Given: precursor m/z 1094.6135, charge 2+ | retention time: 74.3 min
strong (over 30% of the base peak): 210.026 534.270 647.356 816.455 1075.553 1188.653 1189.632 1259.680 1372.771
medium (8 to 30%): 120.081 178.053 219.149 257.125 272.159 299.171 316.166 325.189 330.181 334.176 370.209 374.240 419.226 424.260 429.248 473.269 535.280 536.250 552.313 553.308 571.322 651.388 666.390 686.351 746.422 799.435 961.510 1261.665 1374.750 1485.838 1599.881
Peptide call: VFSLAANLIAINSQVLC[+57.0215]GAVK, 99%
Chemical formula: C98H166N26O28S
Theoretical neutral mass: 2187.2086 Da
Share of listed intensity explained: 72%
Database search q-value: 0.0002
From protein: Complement C3 (C3, A0ABI8ASK7)
Organism: Felis catus
Neutral mass: 2187.212 Da
Residues the ladder does not order: V1-S3, L4-A6, S13-Q14, G18-K21
Annotated peaks:
ion	m/z
imm F	120.081
a2+	219.149
AAN internal	257.125
SLA internal	272.159
ANL internal	299.171
b3-H2O+	316.166
b3+	334.176
LAAN internal	370.209
y4+	374.240
FSLA internal	419.226
b4-H2O+	429.248
y5+	534.270
b6-H2O+	571.322
y6+	647.356
b7-NH3+	686.351
y7+	746.422
b8-NH3+	799.435
b8+	816.455
y9+	961.510
y10+	1075.553
y11+	1188.653
y12+	1259.680
y13+	1372.771
y14+	1485.838
y15+	1599.881

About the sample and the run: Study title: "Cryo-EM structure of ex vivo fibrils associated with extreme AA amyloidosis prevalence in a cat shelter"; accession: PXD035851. Organism of origin: Felis catus. Experimental condition: strain: domestic short hair; material: kidney; health: AA amyloidosis with renal failure; setting: animal shelter. Enzyme used for proteolysis: trypsin. Measured on Q Exactive (HCD).